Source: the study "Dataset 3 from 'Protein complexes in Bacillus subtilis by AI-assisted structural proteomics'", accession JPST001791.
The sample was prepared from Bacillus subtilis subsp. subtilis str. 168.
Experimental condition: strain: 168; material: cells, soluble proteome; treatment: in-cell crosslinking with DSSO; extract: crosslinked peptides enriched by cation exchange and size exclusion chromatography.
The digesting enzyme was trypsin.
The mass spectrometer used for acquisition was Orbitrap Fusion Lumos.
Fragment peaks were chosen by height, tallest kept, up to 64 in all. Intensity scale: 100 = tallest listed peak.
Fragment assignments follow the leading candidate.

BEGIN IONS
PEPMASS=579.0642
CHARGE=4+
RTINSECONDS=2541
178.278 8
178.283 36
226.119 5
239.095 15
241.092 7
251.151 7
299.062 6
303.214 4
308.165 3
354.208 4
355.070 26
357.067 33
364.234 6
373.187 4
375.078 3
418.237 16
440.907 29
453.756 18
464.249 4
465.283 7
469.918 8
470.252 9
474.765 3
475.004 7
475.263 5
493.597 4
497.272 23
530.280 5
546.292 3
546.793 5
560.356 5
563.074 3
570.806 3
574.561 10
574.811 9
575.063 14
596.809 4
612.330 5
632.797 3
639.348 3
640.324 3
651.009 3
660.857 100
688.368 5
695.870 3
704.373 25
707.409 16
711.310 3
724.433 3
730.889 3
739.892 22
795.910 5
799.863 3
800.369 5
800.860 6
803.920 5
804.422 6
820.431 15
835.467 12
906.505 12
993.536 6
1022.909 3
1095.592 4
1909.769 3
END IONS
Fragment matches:
y2 +RK 303.21
y3 +D 418.24
y4 +G 475.26
y7 +PFT 820.43
y8++ +K 474.77
y9 +F 1095.59
y10++ +Q 612.33
y11++ +P 660.86
y11+++ 440.91
y12++ +S 704.37
y12+++ 469.92
y13++ +A 739.89
y13+++ 493.60
y14++ +Q 803.92
y18+++ 688.37
b2 +IH 251.15
b3 +I 364.23
b4 +T 465.28
b6 +LE 707.41
b6++ 354.21
b7 +Q 835.47
b8 +A 906.51
b8++ 453.76
b9 +S 993.54
b9++ 497.27
y13-H2O++ 730.89
b5-H2O 560.36
p-H2O++++ 574.56
p-NH3++++ 574.81
PQ internal 226.12
PQF internal 373.19
y12+++ isotope 470.25
p-NH3++++ isotope 575.06
y14++ isotope 804.42
Ranking:
- IHITLEQASPQFKPFTGDRK (99%)
PTMs: none
Theoretical neutral mass: 2312.2277 Da
Error: -0.0 ppm
Matched intensity: 66%
Backbone bonds with an ion: 14 of 19
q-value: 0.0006
Protein's organism: Bacillus subtilis
Neutral mass: 2312.228 Da
Residues whose order the peaks leave open: I1-H2, L5-E6, P14-T16, R19-K20